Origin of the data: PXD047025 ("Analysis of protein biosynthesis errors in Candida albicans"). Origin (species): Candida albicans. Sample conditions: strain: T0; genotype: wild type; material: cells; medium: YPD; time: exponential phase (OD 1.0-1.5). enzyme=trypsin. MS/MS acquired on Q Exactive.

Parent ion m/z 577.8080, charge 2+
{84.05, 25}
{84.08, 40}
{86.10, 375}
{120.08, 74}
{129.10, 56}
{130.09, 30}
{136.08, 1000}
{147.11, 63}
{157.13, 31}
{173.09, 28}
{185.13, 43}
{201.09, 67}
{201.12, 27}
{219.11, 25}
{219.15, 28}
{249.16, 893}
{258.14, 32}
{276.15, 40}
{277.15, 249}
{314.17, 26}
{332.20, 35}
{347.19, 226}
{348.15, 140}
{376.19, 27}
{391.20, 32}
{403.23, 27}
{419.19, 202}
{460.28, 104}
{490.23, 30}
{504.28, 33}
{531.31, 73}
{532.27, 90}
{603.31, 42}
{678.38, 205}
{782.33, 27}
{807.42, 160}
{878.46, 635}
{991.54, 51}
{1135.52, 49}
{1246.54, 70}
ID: YLAEFAIAEK
Confidence in the match: almost certain, 99%
Not ruled out: nothing close
Chemical formula: C55H83N11O16
Monoisotopic mass: 1153.6019 Da
Precursor error: -0.4 ppm
Backbone bonds with an ion: 9 of 9
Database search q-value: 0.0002
Organism: Candida albicans
Measured neutral mass: 1153.601 Da
Order not shown by the fragments: none
Peak annotations:
{84.05, 25} <imm(E-H2O)>
{84.08, 40} <imm(K-NH3)>
{86.10, 375} <imm(L/I)>
{120.08, 74} <imm(F)>
{129.10, 56} <y1-H2O>
{130.09, 30} <y1-NH3>
{136.08, 1000} <imm(Y)>
{147.11, 63} <y1>
{157.13, 31} <internal LA-CO>
{173.09, 28} <internal AE-CO>
{185.13, 43} <internal LA>
{201.09, 67} <internal AE>
{201.12, 27} <?>
{219.11, 25} <internal FA>
{219.15, 28} <?>
{249.16, 893} <a2>
{258.14, 32} <y2-H2O>
{276.15, 40} <y2>
{277.15, 249} <b2>
{314.17, 26} <internal LAE>
{332.20, 35} <internal FAI>
{347.19, 226} <y3>
{348.15, 140} <internal AEF>
{376.19, 27} <?>
{391.20, 32} <?>
{403.23, 27} <internal FAIA>
{419.19, 202} <internal AEFA>
{460.28, 104} <y4>
{490.23, 30} <?>
{504.28, 33} <?>
{531.31, 73} <y5>
{532.27, 90} <?>
{603.31, 42} <?>
{678.38, 205} <y6>
{782.33, 27} <?>
{807.42, 160} <y7>
{878.46, 635} <y8>
{991.54, 51} <y9>
{1135.52, 49} <?>
{1246.54, 70} <?>